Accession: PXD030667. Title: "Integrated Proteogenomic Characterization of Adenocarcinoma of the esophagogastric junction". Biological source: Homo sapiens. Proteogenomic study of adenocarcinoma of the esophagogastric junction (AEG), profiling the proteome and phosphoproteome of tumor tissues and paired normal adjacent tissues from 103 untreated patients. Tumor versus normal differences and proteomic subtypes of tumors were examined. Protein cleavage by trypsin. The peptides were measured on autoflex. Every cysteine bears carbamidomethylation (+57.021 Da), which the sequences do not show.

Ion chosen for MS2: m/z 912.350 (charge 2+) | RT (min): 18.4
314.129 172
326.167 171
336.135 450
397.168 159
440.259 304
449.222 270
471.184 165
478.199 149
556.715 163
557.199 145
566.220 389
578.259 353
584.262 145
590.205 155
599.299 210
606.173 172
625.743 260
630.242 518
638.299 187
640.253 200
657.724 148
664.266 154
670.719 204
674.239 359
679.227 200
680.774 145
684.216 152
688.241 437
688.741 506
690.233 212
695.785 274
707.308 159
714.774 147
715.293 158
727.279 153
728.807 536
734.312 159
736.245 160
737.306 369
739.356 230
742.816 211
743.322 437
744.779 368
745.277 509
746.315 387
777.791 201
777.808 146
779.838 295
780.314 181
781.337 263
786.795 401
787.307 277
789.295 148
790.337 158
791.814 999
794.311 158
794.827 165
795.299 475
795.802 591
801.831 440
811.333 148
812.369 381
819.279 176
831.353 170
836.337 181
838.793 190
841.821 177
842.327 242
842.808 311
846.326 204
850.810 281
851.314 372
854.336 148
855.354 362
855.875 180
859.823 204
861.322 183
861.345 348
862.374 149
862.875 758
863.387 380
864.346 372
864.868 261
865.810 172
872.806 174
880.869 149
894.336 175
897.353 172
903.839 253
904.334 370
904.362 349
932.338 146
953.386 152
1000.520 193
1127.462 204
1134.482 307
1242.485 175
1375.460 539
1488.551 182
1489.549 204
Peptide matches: {"ETTCSKES[Phospho]NEELTES": 0.90}
Formula: C67H111N18O37PS
Theoretical neutral mass: 1822.6816 Da
Bond coverage: 7 of 14
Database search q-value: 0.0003
Protein match: Kininogen-1 (KNG1, P01042)
Residues: 325-339
Species: Homo sapiens
Termini: one end was not made by the enzyme
Residues whose order the peaks leave open: E1-K6, S8-E10
Annotation: 336.135 (y_3), 449.222 (y_4), 578.259 (y_5), 707.308 (b_6), 836.337 (b_7), 1375.460 (b_11), 688.241 (b_11++), 1488.551 (b_12), 744.779 (b_12++), 795.299 (b_13++), 859.823 (b_14++), 314.129 (b_3-H2O), 679.227 (b_11-H2O++), 695.785 (b_12-H3PO4++), 746.315 (b_13-H3PO4++), 786.795 (b_13-NH3++), 850.810 (b_14-H2O++), 851.314 (b_14-NH3++), 903.839 (precursor-NH3++), 688.741 (b_11++ 13C), 745.277 (b_12++ 13C), 795.802 (b_13++ 13C), 904.334 (precursor-NH3++ 13C), 1489.549 (b_12 13C)